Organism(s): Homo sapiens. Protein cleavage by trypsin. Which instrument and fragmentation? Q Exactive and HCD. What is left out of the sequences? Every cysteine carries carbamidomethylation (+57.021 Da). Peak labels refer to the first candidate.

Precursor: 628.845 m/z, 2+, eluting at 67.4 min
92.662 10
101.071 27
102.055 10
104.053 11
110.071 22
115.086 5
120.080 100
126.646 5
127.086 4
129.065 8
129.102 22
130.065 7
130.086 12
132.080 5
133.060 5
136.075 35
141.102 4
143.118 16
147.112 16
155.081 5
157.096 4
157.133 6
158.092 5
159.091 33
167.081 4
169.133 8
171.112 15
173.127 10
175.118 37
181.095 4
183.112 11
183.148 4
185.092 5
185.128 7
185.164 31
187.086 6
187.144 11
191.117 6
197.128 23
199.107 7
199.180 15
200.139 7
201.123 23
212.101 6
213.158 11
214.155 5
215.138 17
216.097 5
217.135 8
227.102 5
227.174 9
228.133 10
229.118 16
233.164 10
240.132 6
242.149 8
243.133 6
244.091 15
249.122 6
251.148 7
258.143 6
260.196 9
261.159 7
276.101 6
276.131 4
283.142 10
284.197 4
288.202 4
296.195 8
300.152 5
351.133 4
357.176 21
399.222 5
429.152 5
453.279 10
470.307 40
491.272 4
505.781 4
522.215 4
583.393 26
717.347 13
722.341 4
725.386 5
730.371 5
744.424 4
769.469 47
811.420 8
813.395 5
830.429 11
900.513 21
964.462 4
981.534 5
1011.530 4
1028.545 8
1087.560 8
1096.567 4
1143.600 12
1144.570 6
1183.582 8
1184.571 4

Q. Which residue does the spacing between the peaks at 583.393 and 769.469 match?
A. Gap of 186.076 observed, consistent with residue mass 186.079 for tryptophan (W).

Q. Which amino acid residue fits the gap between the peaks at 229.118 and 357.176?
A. Measured gap 128.058 versus residue mass 128.059: a match to glutamine (Q).

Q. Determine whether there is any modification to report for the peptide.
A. Nope.

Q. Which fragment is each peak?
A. y1+ +R = 175.118 | y4+ +PVV = 470.307 | y5+ +L = 583.393 | y6+ +W = 769.469 | y7+ +M = 900.513 | y9+ +DQ = 1143.600 | b2+ +ID = 229.118 | b3+ +Q = 357.176 | y1-NH3+ = 158.092 | y4-NH3+ = 453.279 | a2+ = 201.123 | int PVV = 296.195 | immonium Q = 101.071 | immonium M = 104.053 | immonium W = 159.091

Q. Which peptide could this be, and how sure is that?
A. IDQMWLPVVR, almost certain, 99%